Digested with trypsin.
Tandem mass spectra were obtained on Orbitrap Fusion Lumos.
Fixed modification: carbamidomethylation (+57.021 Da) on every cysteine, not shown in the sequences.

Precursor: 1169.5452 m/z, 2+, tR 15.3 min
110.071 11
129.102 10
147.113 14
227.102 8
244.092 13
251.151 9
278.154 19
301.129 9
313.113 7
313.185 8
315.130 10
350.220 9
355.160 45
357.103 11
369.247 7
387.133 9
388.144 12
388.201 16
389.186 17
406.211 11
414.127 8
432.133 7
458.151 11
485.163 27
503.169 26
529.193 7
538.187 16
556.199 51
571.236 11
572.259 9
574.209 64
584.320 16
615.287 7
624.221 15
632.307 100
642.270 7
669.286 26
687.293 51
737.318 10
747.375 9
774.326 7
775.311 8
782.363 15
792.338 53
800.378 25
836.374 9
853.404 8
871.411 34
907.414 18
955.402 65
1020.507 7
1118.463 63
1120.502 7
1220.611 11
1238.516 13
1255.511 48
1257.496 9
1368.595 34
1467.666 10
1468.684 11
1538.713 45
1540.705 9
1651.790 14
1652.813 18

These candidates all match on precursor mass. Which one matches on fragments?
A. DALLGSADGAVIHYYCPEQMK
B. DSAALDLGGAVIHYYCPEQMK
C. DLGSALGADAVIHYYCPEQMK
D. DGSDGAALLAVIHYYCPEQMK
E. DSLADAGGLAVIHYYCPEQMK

Final answer: D, DGSDGAALLAVIHYYCPEQMK.

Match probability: 0.99
Fragment assignments: 110.071 (immonium H), 129.102 (y1-H2O), 147.113 (y1), 227.102 (internal PE), 244.092 (internal DGA), 251.151 (internal IH), 278.154 (y2), 301.129 (internal HY), 313.185 (internal GAAL), 315.130 (internal DGAA), 350.220 (internal VIH), 355.160 (internal PEQ), 357.103 (b4-H2O), 369.247 (internal AALL), 387.133 (internal CPE), 388.201 (y3-H2O), 389.186 (y3-NH3), 406.211 (y3), 414.127 (b5-H2O), 432.133 (b5), 485.163 (b6-H2O), 503.169 (b6), 556.199 (b7-H2O), 574.209 (b7), 615.287 (y5-NH3), 624.221 (internal HYYC), 632.307 (y5), 669.286 (b8-H2O), 687.293 (b8), 774.326 (y6-H2O), 775.311 (y6-NH3), 782.363 (b9-H2O), 792.338 (y6), 800.378 (b9), 853.404 (b10-H2O), 871.411 (b10), 955.402 (y7), 1118.463 (y8), 1220.611 (b13), 1238.516 (y9-NH3), 1255.511 (y9), 1368.595 (y10), 1467.666 (y11), 1538.713 (y12), 1651.790 (y13)